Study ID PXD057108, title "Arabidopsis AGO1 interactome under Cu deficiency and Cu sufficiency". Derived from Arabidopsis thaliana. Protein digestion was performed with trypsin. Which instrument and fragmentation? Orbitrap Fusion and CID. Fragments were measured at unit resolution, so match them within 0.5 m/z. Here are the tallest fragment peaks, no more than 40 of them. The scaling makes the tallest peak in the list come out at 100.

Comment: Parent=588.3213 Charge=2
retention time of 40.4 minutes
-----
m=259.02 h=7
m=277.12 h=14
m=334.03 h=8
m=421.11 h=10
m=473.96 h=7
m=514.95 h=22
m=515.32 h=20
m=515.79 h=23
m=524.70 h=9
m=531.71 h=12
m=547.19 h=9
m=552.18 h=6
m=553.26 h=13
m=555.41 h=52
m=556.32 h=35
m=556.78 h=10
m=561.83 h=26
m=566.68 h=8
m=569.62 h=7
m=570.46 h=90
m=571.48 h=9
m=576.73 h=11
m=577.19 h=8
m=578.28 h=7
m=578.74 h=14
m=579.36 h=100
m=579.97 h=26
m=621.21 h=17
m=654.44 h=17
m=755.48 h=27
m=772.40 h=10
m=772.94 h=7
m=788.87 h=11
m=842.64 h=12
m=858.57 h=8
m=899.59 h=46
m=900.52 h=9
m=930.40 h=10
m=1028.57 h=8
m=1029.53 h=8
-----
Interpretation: M[+15.9949]EGSTVPLVVK - 99%
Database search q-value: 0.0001; Order not fixed by the main ion series: P7-V9
Marked peaks:
- b2-H2O, 259.02
- b2, 277.12
- b3, 334.03
- b4, 421.11
- y10^2, 514.95
- y5, 555.41
- parent-H2O^2, 579.36
- b6, 621.21
- y6, 654.44
- y7, 755.48
- y8, 842.64
- y9, 899.59
- y9 isotope, 900.52
- b9, 930.40
- y10, 1028.57
- b10, 1029.53